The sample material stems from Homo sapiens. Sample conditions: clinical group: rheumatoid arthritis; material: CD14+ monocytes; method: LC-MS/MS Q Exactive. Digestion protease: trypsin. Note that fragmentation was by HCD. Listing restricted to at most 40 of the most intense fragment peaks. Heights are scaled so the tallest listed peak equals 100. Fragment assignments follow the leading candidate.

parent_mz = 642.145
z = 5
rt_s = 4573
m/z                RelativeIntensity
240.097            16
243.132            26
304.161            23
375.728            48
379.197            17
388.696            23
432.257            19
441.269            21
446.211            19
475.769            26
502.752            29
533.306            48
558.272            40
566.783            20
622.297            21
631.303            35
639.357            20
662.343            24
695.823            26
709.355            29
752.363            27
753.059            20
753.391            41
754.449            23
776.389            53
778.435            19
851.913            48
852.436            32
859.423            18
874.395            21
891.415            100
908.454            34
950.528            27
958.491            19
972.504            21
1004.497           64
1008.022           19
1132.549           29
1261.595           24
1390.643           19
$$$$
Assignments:
ion	m/z
y7	891.415
y8	1004.497
y6	776.389
y4	533.306
y14++	851.913
y19+++ iso1	753.391
y9-NH3++	558.272
y10++	631.303
y15++	908.454
y8++	502.752
y9	1132.549
b9	950.528
y12++	752.363
y11++	695.823
internal LE	243.132
b9++	475.769
y10	1261.595
y5	662.343
y6++	388.696
y2	304.161
y7-NH3	874.395
y10-H2O++	622.297
y16++	972.504
y19+++	753.059
y9++	566.783
y7++	446.211
y17++	1008.022
y11	1390.643
y3	432.257
b3	379.197
Candidates:
* SKYKASITALEAKIAQLEEQLDNETKER (near certain)
Molecular formula: C138H232N38O49 | Intensity explained: 79% | Protein match: Myosin-9 (MYH9, P35579) | Protein positions: 1803-1830 | Organism: Homo sapiens | Order not fixed by the main ion series: S1-Y3, K4-A9, L10-E11, A15-Q16, E27-R28